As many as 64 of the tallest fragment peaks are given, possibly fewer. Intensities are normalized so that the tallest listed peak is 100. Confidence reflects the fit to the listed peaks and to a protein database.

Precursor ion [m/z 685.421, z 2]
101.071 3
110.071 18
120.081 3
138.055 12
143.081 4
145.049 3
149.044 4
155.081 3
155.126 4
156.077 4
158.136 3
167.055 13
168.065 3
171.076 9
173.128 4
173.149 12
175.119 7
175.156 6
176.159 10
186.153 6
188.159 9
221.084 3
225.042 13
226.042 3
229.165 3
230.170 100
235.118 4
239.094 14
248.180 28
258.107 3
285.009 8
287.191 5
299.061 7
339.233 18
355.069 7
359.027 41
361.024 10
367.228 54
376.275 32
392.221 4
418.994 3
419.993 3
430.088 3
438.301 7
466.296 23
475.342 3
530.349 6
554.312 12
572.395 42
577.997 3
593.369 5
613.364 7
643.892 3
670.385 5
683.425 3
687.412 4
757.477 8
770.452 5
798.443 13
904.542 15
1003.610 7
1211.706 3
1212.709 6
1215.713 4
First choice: (tmt)-HVFGQPVK(tmt) (confidence 0.99)
Modified residues: a TMT 6/10/11-plex tag on the N-terminus and a TMT 6/10/11-plex tag on K8
Theoretical neutral mass: 1368.8284 Da
Matched intensity: 53%
Backbone bonds with an ion: 7 of 7
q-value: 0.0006
Source protein: Coronin-1B (CORO1B, Q9BR76)
Protein positions: 14-21
Protein's organism: Homo sapiens
Fragment matches:
- tag ion, 230.170
- b1, 367.228
- y3, 572.395
- y1, 376.275
- b2, 466.296
- H immonium, 110.071
- a1, 339.233
- y6, 904.542
- b5, 798.443
- y5, 757.477
- b3, 613.364
- a2, 438.301
- y7, 1003.610
- b4, 670.385
- a5, 770.452
- y4-NH3, 683.425
- Q immonium, 101.071
- y2, 475.342
- F immonium, 120.081

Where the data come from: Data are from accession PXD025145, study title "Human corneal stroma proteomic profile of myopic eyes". In terms of species, the sample is from Homo sapiens. Lenticule stroma pooled, SDT lysis, FASP trypsin digestion, TMT labelling (6 channels), high-pH reversed-phase fractionation; nano-LC C18, Q Exactive positive mode, data-dependent top-10 HCD. Proteolytic enzyme: trypsin. MS instrument: Q Exactive | fragmentation: HCD.